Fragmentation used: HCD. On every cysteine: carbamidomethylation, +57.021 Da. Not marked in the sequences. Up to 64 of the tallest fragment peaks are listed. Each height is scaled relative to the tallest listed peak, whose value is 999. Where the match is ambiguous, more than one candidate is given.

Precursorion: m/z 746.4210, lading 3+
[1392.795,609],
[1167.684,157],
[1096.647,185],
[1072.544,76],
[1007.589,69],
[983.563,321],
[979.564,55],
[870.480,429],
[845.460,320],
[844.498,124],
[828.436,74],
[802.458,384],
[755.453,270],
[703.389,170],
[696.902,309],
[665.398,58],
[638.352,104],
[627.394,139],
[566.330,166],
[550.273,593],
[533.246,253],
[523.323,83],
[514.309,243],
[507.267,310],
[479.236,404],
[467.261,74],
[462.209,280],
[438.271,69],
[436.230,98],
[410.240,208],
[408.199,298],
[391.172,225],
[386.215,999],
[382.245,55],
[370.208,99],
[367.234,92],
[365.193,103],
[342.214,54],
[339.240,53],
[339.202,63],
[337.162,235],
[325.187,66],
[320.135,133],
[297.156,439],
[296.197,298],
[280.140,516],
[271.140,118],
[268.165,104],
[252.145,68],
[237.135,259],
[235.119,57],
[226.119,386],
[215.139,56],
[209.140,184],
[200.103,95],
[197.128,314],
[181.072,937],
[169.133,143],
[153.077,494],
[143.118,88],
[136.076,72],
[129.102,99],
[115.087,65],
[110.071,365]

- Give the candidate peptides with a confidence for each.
    [Carbamyl]-HVGAAAPVVPQALIDQLKPGGR, very strong

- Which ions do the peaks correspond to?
  110.071  Imm-H
153.077  a_1
169.133  int(PV-CO)
181.072  b_1
197.128  int(PV)
200.103  int(QA)
226.119  int(PQ)
252.145  a_2
268.165  int(APV)
271.140  int(GAAA)
280.140  b_2
296.197  int(PVV)
297.156  int(PQA)
325.187  int(VPQ)
337.162  b_3
339.202  int(AAPV)
339.240  int(LKP)
367.234  int(APVV)
386.215  y_4
408.199  b_4
410.240  int(PQAL)
479.236  b_5
514.309  y_5
523.323  int(PQALI)
550.273  b_6
627.394  y_6
638.352  int(PQALID)
696.902  y_13²⁺
755.453  y_7
844.498  y_16²⁺
845.460  b_9
870.480  y_8
979.564  y_20²⁺
983.563  y_9
1096.647  y_10
1167.684  y_11
1392.795  y_13

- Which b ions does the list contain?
  b1, b2, b3, b4, b5, b6 and b9.

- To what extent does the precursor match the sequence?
  Against the calculated m/z of 746.4220, the error is -1.3 ppm.